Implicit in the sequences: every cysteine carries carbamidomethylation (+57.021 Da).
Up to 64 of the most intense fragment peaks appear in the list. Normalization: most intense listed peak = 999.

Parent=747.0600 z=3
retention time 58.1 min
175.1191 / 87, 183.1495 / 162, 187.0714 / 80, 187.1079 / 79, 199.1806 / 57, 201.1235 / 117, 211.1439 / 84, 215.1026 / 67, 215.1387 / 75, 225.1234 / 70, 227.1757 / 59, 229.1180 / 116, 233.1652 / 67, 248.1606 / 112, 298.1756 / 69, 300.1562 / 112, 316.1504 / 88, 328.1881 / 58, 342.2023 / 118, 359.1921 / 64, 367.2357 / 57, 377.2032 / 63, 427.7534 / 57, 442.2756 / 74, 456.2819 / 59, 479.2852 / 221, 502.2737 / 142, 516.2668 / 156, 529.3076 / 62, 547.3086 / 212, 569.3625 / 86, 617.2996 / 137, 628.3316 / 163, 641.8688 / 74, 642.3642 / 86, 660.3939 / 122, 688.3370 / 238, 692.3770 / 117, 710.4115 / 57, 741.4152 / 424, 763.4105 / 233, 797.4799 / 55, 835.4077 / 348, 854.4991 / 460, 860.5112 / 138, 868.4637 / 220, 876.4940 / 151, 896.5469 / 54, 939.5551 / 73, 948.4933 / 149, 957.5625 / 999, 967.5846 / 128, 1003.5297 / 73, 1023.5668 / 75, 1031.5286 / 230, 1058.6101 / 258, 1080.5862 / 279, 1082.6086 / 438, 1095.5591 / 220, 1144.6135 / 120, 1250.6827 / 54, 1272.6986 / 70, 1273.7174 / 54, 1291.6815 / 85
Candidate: DRIALNANYIFLFADNAAAR
How sure: 0.90
Modifications: none | Chemical formula: C101H155N29O29 | Calculated monoisotopic mass: 2238.1546 Da | Matched intensity: 24% | Backbone bonds with an ion: 9 of 19 | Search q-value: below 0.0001 | Source protein: Carnitine O-acetyltransferase (FRAAL1805, Q0RPS4) | Location: 98-117 | Protein's organism: Frankia alni | Observed mass: 2238.158 Da
Marked peaks:
y1	175.12
y5	502.27
y6	617.30
y7	688.34
y8	835.41
y9	948.49
y10	1095.56
b8	868.46
b9	1031.53
b9 2+	516.27
b10	1144.61
b11	1291.68
a9	1003.53
Probably mixed in: GEVKDVLLLDVTPLSLGIETK/3 at m/z 747.10, with b2 187.07, y2 248.16, y3 377.20, y5 547.31, b6 628.33, y6 660.39, b7 741.42, b8 854.50, y8 860.51, y9 957.56, b9 967.58, y10 1058.61, b10 1082.61, y12 1272.70

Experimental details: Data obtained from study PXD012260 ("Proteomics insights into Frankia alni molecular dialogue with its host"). Species: Frankia alni ACN14a. Experimental condition: strain: ACN14a. Digest: trypsin. Note that the instrument was Q Exactive.